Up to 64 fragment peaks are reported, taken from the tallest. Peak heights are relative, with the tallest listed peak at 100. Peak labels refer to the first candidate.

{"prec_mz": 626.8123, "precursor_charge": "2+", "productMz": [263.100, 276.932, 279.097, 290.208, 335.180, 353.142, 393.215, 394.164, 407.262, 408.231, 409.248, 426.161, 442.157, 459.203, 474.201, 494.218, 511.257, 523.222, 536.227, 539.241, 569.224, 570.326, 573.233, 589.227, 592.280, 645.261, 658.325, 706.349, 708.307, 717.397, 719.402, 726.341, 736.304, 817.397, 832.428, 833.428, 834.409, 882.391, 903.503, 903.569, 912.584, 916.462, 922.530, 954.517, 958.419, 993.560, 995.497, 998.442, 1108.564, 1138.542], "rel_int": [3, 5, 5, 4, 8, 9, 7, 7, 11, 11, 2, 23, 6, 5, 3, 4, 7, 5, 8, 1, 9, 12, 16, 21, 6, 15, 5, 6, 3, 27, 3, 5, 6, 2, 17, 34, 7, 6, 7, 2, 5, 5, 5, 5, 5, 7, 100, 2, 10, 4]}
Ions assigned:
y3 +FLK	407.26
y4 +Y	570.33
y5 +F	717.40
y6 +D	832.43
y7 +Y	995.50
y8 +I	1108.56
b5	536.23
int YDF	426.16
int DFYF	573.23
int YDFY	589.23
Assignment: GSIYDFYFLK, probability 99%
Molecular formula: C63H85N11O16
Monoisotopic mass: 1251.6176 Da
Precursor error: -6.0 ppm
Bond coverage: 6 of 9
From protein: Dynein axonemal heavy chain 3 (Dnah3, Q8BW94)
Residues: 1975-1984
Protein's organism: Mus musculus
Measured neutral mass: 1251.610 Da
Residues whose order the peaks leave open: G1-S2, F8-K10

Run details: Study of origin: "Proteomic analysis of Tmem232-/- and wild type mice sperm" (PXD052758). The sample material stems from Mus musculus. Proteins were subjected to digestion with trypsin. Spectrometer: timsTOF Pro. The peak lists were processed by MaxQuant, which moves fragments of known charge to their 1+ m/z.